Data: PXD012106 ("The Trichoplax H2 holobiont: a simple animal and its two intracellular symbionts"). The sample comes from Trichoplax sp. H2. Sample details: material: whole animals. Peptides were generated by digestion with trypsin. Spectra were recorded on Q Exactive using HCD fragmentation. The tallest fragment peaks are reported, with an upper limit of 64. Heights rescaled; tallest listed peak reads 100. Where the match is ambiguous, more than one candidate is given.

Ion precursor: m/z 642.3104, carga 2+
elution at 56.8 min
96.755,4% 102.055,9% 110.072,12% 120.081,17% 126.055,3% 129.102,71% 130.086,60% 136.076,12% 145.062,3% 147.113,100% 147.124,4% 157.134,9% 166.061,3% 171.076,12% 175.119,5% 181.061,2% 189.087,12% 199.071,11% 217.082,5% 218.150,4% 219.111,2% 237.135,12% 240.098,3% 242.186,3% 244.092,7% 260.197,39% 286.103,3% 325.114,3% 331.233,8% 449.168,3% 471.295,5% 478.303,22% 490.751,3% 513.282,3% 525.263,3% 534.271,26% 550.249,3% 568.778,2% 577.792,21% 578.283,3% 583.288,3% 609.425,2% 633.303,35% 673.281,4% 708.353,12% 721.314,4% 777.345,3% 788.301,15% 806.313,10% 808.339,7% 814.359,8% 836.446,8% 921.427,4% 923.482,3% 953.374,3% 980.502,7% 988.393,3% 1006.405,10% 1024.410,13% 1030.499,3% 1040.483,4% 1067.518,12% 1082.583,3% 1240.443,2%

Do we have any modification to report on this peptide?
None to report.

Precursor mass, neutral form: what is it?
Take the m/z, subtract 1.00728, multiply what remains by 2, and you get 1282.606 Da.

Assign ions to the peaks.
147.11 is y1 +K | 260.20 is y2 +I | 331.23 is y3 +A | 478.30 is y4 +F | 708.35 is y6 +DD | 836.45 is y7 +K | 923.48 is y8 +S | 980.50 is y9 +G | 490.75 is y9 2+ | 1067.52 is y10 +S | 534.27 is y10 2+ | 577.79 is y11 2+ +S | 217.08 is b2 +ES | 806.31 is b8 | 953.37 is b9 +F | 1024.41 is b10 +A | 129.10 is y1-H2O | 130.09 is y1-NH3 | 242.19 is y2-H2O | 525.26 is y10-H2O 2+ | 568.78 is y11-H2O 2+ | 199.07 is b2-H2O | 286.10 is b3-H2O | 673.28 is b7-H2O | 788.30 is b8-H2O | 1006.41 is b10-H2O | 102.06 is a1 | 189.09 is a2 | 633.30 is precursor-H2O 2+ | 145.06 is internal-SG | 219.11 is internal-FA | 449.17 is internal-DDFA | 120.08 is immonium F

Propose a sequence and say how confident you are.
ESSGSKDDFAIK (almost certain)

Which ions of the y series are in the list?
y1, y2, y3, y4, y6, y7, y8, y9, y10 and y11.

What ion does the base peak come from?
m/z 147.113: y1, the last residue (K), charge 1+.

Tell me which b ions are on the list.
b2, b8, b9 and b10.